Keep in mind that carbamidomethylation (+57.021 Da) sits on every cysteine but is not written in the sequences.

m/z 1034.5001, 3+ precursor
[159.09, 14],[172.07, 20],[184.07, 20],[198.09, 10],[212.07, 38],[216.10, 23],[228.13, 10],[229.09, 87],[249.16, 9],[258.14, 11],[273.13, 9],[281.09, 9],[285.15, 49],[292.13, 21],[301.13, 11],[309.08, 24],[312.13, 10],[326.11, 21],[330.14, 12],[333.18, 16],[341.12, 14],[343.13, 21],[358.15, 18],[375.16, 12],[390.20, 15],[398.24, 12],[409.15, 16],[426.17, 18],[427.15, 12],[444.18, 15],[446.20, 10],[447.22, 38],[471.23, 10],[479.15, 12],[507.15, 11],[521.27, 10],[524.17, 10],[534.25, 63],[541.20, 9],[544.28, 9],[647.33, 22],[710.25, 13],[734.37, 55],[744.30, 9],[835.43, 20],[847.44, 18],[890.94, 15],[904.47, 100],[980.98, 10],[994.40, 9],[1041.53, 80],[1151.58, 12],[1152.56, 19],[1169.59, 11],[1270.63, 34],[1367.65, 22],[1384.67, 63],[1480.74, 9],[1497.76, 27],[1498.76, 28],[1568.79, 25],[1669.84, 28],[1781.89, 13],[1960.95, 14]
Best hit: NNNTNWGNLLYQTAINTQHGLSLSGGGEK 99%
PTMs: none
Chemical formula: C132H205N41O46
Precursor mass error: -5.7 ppm
Share of listed intensity explained: 86%
From protein: SusC-like TonB-dependent receptor (Fjoh_4671, A5FAV4)
Protein's organism: Flavobacterium johnsoniae
Order taken from the database: N5-W6, G7-L10, Y11-Q12, G27-K29
Ion assignments: 904.47 is y10; 229.09 is b2; 1041.53 is y11; 534.25 is y6; 1384.67 is y14; 734.37 is y8; 285.15 is GNL internal; 212.07 is b2-NH3; 447.22 is y5; 1270.63 is y13; 1669.84 is y17; 1498.76 is y15 isotope; 1497.76 is y15; 1568.79 is y16; 216.10 is NT internal; 1367.65 is y14-NH3; 647.33 is y7; 343.13 is b3; 292.13 is YQ internal; 326.11 is b3-NH3; 172.07 is GN internal; 835.43 is y17 2+; 1152.56 is y12-NH3; 358.15 is NWG internal; 426.17 is b4-H2O; 847.44 is y9; 333.18 is y3; 390.20 is y4; 444.18 is b4; 890.94 is y18-NH3 2+; 1960.95 is y19; 159.09 is imm(W); 427.15 is b4-NH3; 330.14 is NNT internal; 398.24 is GNLL internal; 1151.58 is y12-H2O; 1169.59 is y12; 301.13 is NW internal; 258.14 is y2-H2O; 228.13 is NL internal; 312.13 is NNT-H2O internal; 198.09 is NT-H2O internal; 521.27 is y11 2+; 980.98 is y19 2+; 471.23 is WGNL internal; 1480.74 is y15-NH3; 744.30 is b6; 541.20 is b5-NH3; 273.13 is NW-CO internal

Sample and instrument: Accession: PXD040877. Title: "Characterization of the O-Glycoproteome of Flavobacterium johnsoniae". Biological source: Flavobacterium johnsoniae UW101. The sample: strain: UW101; material: soluble fraction; extract: SDS-PAGE gel bands, trypsin digest. The digesting enzyme was trypsin. Data acquired on Orbitrap Fusion Lumos.